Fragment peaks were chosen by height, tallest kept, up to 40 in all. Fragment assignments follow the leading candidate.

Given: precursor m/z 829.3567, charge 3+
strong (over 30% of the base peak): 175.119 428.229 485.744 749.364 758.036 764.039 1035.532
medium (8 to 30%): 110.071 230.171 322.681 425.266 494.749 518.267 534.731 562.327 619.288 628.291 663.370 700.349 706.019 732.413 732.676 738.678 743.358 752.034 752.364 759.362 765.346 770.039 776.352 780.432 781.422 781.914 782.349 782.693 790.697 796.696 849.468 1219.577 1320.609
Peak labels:
y1 +R: 175.12
y3 +HI: 425.27
y4 +H: 562.33
y5 +T: 663.37
y7 +SV: 849.47
y9 +GE: 1035.53
y9^2+: 518.27
b3^2+ +(tmt)-REE: 322.68
b6^2+ +QT(ph)D: 534.73
y11-H3PO4: 1219.58
b5-H3PO4^2+: 428.23
b6-H3PO4^2+: 485.74
precursor-H3PO4^3+: 796.70
imm(H): 110.07
intact tag: 230.17
Interpretation: (tmt)-REEQT(ph)DTS(ph)DGESVTHHIR (confidence 80%) or (tmt)-REEQT(ph)DT(ph)SDGESVTHHIR (confidence 15%)
Protein: Guanine nucleotide-binding protein-like 1 (Gnl1, P36916)
Organism: Mus musculus

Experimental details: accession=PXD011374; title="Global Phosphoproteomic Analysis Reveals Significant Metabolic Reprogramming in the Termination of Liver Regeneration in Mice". The sample was sourced from Mus musculus. The sample: material: liver; extract: phosphopeptides (IMAC enrichment). The peptides result from digestion with trypsin. Spectra were recorded on Q Exactive Plus using HCD fragmentation.